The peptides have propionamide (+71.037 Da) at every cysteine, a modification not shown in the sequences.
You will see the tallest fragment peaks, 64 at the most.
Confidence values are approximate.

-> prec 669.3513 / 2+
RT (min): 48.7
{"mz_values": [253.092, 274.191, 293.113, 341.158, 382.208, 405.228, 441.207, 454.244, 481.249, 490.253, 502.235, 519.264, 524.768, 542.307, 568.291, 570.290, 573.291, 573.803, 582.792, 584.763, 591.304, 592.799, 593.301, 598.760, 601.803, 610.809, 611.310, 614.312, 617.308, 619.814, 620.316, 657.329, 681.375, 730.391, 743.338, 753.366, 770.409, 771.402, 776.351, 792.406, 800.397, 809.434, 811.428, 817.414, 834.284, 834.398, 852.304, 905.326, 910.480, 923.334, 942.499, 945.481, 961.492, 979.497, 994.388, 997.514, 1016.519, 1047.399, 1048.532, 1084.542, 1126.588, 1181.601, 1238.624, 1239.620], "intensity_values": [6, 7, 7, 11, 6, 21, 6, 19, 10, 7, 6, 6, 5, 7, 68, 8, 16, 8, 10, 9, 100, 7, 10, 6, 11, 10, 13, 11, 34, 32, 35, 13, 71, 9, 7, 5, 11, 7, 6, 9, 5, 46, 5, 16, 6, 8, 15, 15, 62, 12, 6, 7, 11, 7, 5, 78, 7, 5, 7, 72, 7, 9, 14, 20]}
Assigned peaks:
274.19: y2 +VR
405.23: y3 +M
568.29: y4 +Y
681.38: y5 +L
809.43: y6 +Q
910.48: y7 +T
997.51: y8 +S
1084.54: y9 +S
1181.60: y10 +P
591.30: y10(2+)
1238.62: y11 +G
619.81: y11(2+)
657.33: b7
770.41: b8 +L
792.41: y6-NH3
979.50: y8-H2O
490.25: y8-H2O(2+)
582.79: y10-NH3(2+)
610.81: y11-H2O(2+)
611.31: y11-NH3(2+)
614.31: int(PSSTQL)
620.32: y11(2+) M+1
1239.62: y11 M+1
Peptide call: VGPSSTQLYMVR
Posterior probability: 0.99
Theoretical neutral mass: 1336.6809 Da | Mass error: +5.3 ppm | Explained intensity: 66% | Bond coverage: 10 of 11 | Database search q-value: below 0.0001 | From protein: Cytoplasmic FMR1-interacting protein 1 (CYFIP1, Q7L576) | Termini: one end was not made by the enzyme | Stretches of unproven order: V11-R12

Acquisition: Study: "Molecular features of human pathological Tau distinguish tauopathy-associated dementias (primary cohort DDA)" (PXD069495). Sample from Homo sapiens. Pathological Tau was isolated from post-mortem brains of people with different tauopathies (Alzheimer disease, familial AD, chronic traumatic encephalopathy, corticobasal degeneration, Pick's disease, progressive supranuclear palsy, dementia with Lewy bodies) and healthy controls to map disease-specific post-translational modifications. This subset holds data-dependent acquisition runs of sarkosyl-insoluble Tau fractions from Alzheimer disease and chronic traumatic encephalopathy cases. Digested with trypsin. The instrument in this experiment was timsTOF Pro.